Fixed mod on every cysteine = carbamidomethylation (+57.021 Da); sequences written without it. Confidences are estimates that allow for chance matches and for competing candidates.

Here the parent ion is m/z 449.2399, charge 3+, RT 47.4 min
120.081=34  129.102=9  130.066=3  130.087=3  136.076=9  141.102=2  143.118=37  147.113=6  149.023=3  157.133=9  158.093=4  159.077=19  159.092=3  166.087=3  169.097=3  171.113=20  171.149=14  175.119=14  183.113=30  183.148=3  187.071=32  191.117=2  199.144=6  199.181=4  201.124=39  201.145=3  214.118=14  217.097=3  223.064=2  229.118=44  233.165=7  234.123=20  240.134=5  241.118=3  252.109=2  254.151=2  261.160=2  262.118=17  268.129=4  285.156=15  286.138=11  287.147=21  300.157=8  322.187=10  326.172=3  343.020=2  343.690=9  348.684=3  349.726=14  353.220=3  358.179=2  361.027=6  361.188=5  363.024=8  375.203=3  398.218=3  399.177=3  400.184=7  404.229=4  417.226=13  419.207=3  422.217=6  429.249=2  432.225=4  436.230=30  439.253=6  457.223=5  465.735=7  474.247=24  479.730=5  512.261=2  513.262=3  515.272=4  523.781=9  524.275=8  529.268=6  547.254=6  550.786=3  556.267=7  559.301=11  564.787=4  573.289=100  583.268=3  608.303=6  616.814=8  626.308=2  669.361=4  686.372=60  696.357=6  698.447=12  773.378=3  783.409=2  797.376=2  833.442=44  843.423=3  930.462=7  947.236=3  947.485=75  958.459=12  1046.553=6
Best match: LDAVNFIHNFR
P(correct): 0.99
Modifications: none
Molecular formula: C62H92N18O16
Calculated mass: 1344.6939 Da
Precursor mass error: +3.0 ppm
Matched intensity: 75%
Cleavages seen: 10 of 10
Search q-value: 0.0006
Ion assignments:
* 120.081 = Imm-F
* 143.118 = AV-CO internal
* 158.093 = y1-NH3
* 159.077 = DA-CO internal
* 171.113 = AV internal
* 175.119 = y1
* 187.071 = DA internal
* 201.124 = a2
* 214.118 = VN internal
* 229.118 = b2
* 233.165 = FI-CO internal
* 234.123 = NF-CO internal
* 252.109 = HN internal
* 261.160 = FI internal
* 262.118 = NF internal
* 285.156 = AVN internal
* 286.138 = DAV internal
* 287.147 = y4++
* 300.157 = b3
* 322.187 = y2
* 343.690 = y5++
* 361.188 = VNF internal
* 375.203 = NFI internal
* 398.218 = FIH internal
* 399.177 = HNF internal
* 400.184 = DAVN internal
* 417.226 = y6++
* 419.207 = y3-NH3
* 432.225 = AVNF internal
* 436.230 = y3
* 465.735 = y7-NH3++
* 474.247 = y7++
* 512.261 = NFIH internal
* 513.262 = b5
* 515.272 = y8-NH3++
* 523.781 = y8++
* 550.786 = y9-NH3++
* 556.267 = y4-NH3
* 559.301 = y9++
* 573.289 = y4
* 608.303 = y10-NH3++
* 616.814 = y10++
* 686.372 = y5
* 833.442 = y6
* 930.462 = y7-NH3
* 947.485 = y7
* 1046.553 = y8

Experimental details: Sample conditions: organism: Turritopsis sp; material: cyst; treatment: mechanical injury. Digestion of the proteins employed trypsin. Spectra were acquired by HCD fragmentation; the instrument was LTQ Orbitrap.